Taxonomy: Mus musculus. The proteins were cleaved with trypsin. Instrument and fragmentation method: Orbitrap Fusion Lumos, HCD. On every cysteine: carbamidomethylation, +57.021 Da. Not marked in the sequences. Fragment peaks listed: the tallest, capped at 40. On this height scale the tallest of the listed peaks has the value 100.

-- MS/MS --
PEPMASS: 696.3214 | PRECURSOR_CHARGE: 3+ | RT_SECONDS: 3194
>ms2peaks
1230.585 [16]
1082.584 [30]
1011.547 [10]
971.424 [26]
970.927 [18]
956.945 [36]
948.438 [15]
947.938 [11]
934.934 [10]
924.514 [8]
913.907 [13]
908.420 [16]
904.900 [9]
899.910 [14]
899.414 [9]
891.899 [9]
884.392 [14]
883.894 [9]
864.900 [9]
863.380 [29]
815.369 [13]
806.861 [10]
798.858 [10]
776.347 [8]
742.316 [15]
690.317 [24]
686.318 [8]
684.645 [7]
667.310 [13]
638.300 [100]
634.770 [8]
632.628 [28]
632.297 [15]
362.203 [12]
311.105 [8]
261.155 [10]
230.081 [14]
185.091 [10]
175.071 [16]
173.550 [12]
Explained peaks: 638.30 y17+++; 956.95 y17++; 690.32 p-H2O+++; 908.42 y16++; 175.07 b2; 948.44 y17-NH3++; 899.91 y16-NH3++; 815.37 y14++; 667.31 y18+++; 362.20 y3; 947.94 y17-H2O++; 806.86 y14-NH3++; 261.16 y2; 864.90 y15++; 899.41 y16-H2O++; 634.77 y11++
Candidates, best first:
* SSPSVTLFPPSSEELETNK with a calcium ion in place of two protons (+37.947 Da); the site is not settled (tentative)